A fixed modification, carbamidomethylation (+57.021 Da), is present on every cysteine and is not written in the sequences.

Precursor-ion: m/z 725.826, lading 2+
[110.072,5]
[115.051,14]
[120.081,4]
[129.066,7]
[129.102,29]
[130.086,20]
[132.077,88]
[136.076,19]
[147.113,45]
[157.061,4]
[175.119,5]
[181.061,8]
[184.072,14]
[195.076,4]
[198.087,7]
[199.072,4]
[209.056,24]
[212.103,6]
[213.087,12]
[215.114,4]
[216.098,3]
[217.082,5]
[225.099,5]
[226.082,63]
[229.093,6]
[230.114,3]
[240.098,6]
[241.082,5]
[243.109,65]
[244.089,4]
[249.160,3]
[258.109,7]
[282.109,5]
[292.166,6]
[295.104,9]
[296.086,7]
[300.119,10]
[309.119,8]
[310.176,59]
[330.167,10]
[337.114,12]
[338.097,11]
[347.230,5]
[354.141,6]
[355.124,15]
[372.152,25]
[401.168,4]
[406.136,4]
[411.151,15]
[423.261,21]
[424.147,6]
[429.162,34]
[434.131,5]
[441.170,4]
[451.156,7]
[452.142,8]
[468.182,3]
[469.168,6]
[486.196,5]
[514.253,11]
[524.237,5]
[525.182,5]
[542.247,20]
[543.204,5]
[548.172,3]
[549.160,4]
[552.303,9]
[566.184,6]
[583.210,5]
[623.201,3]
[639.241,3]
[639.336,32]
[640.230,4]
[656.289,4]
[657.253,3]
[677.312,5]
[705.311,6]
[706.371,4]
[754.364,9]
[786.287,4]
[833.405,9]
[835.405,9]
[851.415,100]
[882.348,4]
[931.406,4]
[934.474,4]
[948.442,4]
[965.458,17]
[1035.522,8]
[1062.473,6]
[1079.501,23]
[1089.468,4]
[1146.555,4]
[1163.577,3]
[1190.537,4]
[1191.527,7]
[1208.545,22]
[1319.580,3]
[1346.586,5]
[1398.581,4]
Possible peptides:
  NQENNPDSEIYK	confident
Modified residues: none; Formula: C60H91N17O25; Calculated mass: 1449.6372 Da; Share of listed intensity explained: 65%; Bonds covered: 10 of 11; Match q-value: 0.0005; Neutral mass: 1449.637 Da; Residues whose order the peaks leave open: N1-Q2
Peaks accounted for:
- 147.113: y_1
- 310.176: y_2
- 423.261: y_3
- 552.303: y_4
- 639.336: y_5
- 754.364: y_6
- 851.415: y_7
- 965.458: y_8
- 1079.501: y_9
- 1208.545: y_10
- 243.109: b_2
- 372.152: b_3
- 486.196: b_4
- 129.102: y_1-H2O
- 130.086: y_1-NH3
- 292.166: y_2-H2O
- 833.405: y_7-H2O
- 1062.473: y_9-NH3
- 1190.537: y_10-H2O
- 1191.527: y_10-NH3
- 1319.580: y_11-NH3
- 225.099: b_2-H2O
- 226.082: b_2-NH3
- 354.141: b_3-H2O
- 355.124: b_3-NH3
- 468.182: b_4-H2O
- 469.168: b_4-NH3
- 583.210: b_5-NH3
- 215.114: a_2
- 199.072: int. SE-H2O
- 212.103: int. NP
- 213.087: int. PD
- 217.082: int. SE
- 229.093: int. NN
- 230.114: int. QE-CO
- 240.098: int. QE-H2O
- 258.109: int. QE
- 282.109: int. PDS-H2O
- 300.119: int. PDS
- 330.167: int. SEI
- 429.162: int. PDSE
- 441.170: int. NNPD
- 542.247: int. PDSEI
- 705.311: int. PDSEIY
- 136.076: imm Y

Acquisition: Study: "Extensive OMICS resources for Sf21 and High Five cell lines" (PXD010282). Species listed for the study: Spodoptera frugiperda and Trichoplusia ni. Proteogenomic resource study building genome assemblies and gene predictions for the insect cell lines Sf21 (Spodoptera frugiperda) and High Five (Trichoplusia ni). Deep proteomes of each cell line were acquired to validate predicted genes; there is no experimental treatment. The sample: strain: Sf21; material: cells; extract: tryptic peptides, high pH reversed-phase prefractionated; method: MaxQuant Andromeda peak list, HCD FTMS. Peptides were generated by digestion with trypsin. These are deconvoluted peaks, so an ion of higher charge, the precursor included, can appear at its 1+ m/z.